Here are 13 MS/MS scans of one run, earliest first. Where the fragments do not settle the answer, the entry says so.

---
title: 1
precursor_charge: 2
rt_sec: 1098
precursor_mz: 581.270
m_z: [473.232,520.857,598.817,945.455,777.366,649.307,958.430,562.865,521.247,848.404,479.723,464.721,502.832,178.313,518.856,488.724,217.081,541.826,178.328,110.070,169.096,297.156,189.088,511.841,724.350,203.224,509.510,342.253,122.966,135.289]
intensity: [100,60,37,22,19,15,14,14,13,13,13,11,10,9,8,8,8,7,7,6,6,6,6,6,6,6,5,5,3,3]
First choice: TDPAQQSAMGR, firm
Peak annotations: 169.096 = int PA, 189.088 = a2+, 217.081 = b2+, 297.156 = int PAQ, 464.721 = y9-NH3++, 473.232 = y9++, 521.247 = y5+, 649.307 = y6+, 777.366 = y7+, 848.404 = y8+, 945.455 = y9+

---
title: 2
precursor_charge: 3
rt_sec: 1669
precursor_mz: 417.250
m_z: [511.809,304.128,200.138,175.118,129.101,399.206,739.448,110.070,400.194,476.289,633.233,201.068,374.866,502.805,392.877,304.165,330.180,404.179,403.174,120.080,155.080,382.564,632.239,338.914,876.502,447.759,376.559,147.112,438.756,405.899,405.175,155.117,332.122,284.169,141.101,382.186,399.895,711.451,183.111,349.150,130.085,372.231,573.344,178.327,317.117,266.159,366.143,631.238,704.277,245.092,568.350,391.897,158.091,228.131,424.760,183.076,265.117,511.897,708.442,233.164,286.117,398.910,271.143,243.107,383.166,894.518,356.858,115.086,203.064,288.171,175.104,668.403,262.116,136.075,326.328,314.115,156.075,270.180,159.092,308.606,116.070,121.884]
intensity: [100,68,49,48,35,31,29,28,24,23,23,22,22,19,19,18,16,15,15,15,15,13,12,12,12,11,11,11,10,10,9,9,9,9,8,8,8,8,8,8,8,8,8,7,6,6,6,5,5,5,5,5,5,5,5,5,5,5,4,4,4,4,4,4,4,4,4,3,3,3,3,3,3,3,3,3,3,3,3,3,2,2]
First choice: unassigned

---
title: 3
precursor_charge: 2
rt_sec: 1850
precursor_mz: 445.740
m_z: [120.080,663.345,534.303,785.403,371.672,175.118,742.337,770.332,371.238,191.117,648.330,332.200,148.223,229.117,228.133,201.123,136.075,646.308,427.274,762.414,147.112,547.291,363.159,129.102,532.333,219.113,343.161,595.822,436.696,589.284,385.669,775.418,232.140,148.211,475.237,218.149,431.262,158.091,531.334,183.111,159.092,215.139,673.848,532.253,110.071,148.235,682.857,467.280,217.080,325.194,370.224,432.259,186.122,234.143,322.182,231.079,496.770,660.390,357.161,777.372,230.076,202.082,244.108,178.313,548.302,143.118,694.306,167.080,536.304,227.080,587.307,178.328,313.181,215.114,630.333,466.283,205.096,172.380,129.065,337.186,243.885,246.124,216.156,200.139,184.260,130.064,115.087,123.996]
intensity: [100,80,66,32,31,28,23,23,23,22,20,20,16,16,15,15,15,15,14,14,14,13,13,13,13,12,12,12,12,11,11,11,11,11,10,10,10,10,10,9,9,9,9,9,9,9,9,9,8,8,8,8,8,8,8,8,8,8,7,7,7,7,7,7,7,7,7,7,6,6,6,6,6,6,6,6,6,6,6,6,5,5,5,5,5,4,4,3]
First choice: GAVEYPVR, fair
Peak annotations: 129.065 = b2+, 136.075 = imm(Y), 158.091 = y1-NH3+, 175.118 = y1+, 200.139 = a3+, 228.133 = b3+, 371.238 = y3+, 534.303 = y4+, 646.308 = y5-NH3+, 663.345 = y5+, 762.414 = y6+

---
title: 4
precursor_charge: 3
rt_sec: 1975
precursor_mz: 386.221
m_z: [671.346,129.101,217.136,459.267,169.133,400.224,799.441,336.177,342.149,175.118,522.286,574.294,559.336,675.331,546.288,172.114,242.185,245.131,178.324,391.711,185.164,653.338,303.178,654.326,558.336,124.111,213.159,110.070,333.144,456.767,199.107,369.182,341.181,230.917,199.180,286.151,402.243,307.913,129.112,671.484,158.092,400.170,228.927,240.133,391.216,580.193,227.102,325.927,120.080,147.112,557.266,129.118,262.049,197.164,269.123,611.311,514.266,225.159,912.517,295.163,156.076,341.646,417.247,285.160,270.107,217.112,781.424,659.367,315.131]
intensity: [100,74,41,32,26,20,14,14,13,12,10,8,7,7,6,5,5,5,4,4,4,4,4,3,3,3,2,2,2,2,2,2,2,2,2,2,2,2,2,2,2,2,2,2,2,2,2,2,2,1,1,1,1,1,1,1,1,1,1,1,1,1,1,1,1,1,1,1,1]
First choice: none found

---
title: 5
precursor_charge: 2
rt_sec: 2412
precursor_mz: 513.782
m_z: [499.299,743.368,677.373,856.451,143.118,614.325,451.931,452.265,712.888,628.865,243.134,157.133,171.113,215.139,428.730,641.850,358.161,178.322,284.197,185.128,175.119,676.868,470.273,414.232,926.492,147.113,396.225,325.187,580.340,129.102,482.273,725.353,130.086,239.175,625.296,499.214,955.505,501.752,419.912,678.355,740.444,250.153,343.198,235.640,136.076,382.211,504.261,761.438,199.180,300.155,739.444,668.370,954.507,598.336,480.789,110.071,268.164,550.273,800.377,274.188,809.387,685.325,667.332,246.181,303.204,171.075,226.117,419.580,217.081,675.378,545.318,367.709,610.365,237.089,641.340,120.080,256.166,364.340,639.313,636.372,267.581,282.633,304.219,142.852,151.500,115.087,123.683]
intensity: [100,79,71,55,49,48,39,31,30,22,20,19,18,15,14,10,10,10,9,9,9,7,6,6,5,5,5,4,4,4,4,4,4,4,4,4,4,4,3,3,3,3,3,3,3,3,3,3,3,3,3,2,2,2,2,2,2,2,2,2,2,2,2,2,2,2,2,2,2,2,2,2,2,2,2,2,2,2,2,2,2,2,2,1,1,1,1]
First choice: GIIEDPQVR, good
Peak annotations: 143.118 = a2+, 171.113 = b2+, 175.119 = y1+, 215.139 = int IE-CO, 226.117 = int PQ, 243.134 = int IE, 250.153 = y4++, 274.188 = y2+, 284.197 = b3+, 325.187 = int PQV, 358.161 = int IED, 428.730 = y7++, 482.273 = y4-NH3+, 499.299 = y4+, 614.325 = y5+, 725.353 = y6-H2O+, 743.368 = y6+, 856.451 = y7+

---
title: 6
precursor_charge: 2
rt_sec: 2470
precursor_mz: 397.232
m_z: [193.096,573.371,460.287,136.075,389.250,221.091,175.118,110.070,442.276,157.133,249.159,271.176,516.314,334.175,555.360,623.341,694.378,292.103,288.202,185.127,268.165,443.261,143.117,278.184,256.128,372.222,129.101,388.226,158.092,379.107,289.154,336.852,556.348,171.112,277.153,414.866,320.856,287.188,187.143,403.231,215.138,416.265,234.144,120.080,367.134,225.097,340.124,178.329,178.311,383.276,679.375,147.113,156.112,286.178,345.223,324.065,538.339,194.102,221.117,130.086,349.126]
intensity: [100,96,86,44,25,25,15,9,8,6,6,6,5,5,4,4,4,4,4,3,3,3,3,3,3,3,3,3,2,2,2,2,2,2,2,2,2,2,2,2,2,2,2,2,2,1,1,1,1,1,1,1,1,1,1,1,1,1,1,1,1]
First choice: GYLATLR, fair
Peak annotations: 136.075 = imm(Y), 157.133 = int LA-CO, 158.092 = y1-NH3+, 175.118 = y1+, 185.127 = int LA, 187.143 = int TL-CO, 193.096 = a2+, 215.138 = int TL, 221.091 = b2+, 249.159 = int YL-CO, 271.176 = y2-NH3+, 277.153 = int YL, 278.184 = y5-H2O++, 287.188 = y5++, 288.202 = y2+, 334.175 = b3+, 372.222 = y3-NH3+, 388.226 = parent-H2O++, 389.250 = y3+, 442.276 = y4-H2O+, 443.261 = y4-NH3+, 460.287 = y4+, 555.360 = y5-H2O+, 556.348 = y5-NH3+, 573.371 = y5+

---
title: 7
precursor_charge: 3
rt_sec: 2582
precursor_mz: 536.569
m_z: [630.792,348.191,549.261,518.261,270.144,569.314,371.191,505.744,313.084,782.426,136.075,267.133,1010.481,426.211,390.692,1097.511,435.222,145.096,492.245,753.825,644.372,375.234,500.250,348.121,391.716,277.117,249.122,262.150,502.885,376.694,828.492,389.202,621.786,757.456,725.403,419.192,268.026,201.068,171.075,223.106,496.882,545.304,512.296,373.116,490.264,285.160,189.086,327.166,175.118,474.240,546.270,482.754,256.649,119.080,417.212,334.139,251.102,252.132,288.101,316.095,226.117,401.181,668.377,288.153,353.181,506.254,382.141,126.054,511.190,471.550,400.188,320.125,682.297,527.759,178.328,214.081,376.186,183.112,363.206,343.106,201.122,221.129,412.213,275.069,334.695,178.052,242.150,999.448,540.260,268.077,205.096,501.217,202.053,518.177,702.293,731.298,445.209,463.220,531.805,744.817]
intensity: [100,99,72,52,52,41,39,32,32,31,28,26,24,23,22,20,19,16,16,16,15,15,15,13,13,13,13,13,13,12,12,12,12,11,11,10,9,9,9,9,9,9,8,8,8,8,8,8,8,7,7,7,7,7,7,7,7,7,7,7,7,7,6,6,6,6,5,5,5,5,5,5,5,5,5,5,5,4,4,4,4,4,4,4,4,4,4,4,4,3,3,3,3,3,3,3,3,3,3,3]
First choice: no reliable match
Several fragments fit a peptide of similar m/z: ERPYPHAIVAGIER, 3+, precursor 536.63. Ions: 175.118 = y1+, 545.304 = y5+, 546.270 = b4+, 644.372 = y6+, 757.456 = y7+, 828.492 = y8+

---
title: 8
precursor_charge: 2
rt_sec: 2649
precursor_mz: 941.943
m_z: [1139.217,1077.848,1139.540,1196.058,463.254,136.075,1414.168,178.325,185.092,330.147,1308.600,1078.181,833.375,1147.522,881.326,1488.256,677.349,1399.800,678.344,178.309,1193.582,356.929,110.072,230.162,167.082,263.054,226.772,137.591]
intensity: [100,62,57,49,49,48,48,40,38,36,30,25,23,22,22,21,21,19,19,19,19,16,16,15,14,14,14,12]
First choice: unidentified

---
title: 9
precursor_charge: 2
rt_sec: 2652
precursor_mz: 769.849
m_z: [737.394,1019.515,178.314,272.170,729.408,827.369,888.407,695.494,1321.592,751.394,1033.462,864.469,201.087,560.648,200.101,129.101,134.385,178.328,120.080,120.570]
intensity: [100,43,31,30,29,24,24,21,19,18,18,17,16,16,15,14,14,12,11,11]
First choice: no reliable match

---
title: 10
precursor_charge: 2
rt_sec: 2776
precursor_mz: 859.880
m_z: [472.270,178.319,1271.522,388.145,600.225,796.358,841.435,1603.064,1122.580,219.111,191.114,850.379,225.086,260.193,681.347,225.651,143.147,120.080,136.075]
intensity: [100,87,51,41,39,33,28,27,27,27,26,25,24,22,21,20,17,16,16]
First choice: FATQTGDAMGMNM[Oxidation]ISK, speculative; or FATQTGDAMGM[Oxidation]NMISK, speculative
Too few site-determining ions to place the modification firmly.
Peak annotations, taking the likeliest candidate: 120.080 = imm(F), 191.114 = a2+, 219.111 = b2+, 796.358 = y7+, 1271.522 = y12+

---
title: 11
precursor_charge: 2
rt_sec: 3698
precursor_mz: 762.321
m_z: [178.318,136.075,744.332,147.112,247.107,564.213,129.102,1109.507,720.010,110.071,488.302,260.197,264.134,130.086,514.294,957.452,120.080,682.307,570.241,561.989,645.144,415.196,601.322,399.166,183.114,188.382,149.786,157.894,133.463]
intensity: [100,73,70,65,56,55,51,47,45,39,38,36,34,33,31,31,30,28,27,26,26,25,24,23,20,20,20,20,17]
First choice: unidentified

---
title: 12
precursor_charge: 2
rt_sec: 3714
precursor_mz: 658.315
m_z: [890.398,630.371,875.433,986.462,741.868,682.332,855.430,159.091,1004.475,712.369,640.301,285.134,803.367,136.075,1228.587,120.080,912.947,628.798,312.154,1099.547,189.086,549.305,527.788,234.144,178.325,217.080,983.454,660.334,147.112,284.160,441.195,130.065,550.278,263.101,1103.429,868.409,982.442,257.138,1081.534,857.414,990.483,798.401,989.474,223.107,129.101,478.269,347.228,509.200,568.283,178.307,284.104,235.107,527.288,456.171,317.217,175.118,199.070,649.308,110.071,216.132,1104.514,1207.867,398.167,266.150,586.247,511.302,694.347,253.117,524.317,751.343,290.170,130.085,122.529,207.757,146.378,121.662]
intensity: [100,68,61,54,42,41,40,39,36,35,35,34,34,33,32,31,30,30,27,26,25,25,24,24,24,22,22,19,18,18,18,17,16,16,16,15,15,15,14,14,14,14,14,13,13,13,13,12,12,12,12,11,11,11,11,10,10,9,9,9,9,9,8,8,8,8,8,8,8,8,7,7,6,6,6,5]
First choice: unassigned

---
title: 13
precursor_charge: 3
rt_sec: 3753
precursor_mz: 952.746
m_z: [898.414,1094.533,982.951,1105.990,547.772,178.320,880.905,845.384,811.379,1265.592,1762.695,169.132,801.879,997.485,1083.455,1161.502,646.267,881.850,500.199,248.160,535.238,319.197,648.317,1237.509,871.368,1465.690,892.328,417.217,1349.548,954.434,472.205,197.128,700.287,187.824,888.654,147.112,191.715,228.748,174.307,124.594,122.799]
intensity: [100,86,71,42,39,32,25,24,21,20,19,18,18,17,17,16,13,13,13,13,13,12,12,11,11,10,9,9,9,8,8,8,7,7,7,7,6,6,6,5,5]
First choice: unassigned

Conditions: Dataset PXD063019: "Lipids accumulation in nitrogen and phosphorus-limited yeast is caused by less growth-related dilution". The study's record names Yarrowia lipolytica and Rhodotorula toruloides. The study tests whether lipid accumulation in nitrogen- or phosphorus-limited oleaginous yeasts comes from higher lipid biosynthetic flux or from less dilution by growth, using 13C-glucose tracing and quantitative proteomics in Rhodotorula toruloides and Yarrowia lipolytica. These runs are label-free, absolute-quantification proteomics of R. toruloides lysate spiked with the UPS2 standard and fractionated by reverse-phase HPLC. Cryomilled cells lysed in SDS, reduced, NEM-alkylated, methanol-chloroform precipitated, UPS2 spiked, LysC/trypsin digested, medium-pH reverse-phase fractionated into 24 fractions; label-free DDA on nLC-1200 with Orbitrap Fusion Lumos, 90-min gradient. Sample details: strain: IFO0880; material: cells; method: label-free data-dependent acquisition, Orbitrap Fusion Lumos. Digestion protease: trypsin. Fragmentation was done with HCD.